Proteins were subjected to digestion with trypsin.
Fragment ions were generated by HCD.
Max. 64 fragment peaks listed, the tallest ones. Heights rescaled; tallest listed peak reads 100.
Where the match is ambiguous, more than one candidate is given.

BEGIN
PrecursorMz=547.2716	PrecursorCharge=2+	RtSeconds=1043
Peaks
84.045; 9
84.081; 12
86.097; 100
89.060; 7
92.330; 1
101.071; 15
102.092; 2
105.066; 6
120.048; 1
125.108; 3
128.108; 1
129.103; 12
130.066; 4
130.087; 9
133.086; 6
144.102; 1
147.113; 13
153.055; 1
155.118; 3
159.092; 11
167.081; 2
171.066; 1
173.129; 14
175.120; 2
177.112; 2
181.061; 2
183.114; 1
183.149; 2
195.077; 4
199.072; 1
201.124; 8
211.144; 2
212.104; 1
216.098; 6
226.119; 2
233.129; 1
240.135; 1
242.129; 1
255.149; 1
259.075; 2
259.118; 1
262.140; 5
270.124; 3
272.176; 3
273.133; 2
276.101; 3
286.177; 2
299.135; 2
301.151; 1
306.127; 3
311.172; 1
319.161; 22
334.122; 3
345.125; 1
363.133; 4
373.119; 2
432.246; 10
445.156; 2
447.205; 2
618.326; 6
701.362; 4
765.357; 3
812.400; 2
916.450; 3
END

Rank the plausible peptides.
LSQM(+15.99)WIGDK
Match confidence: almost certain, 99%

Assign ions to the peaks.
84.05 Q-NH3 immonium
84.08 K-NH3 immonium
86.10 L/I immonium
101.07 Q immonium
129.10 y1-H2O
130.09 y1-NH3
147.11 y1
159.09 W immonium
173.13 a2
183.11 b2-H2O
201.12 b2
216.10 SQ internal
262.14 y2
276.10 QM(+15.99) internal
301.15 y3-H2O
306.13 M(+15.99)W-CO internal
311.17 b3-H2O
319.16 y3
334.12 M(+15.99)W internal
345.13 SQM(+15.99)-H2O internal
363.13 SQM(+15.99) internal
432.25 y4
447.21 M(+15.99)WI internal
618.33 y5
701.36 y6-CH4SO
765.36 y6
916.45 y8-CH4SO

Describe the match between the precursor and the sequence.
By calculation the m/z is 547.2710, which means an error of +1.2 ppm.

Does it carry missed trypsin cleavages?
There are none.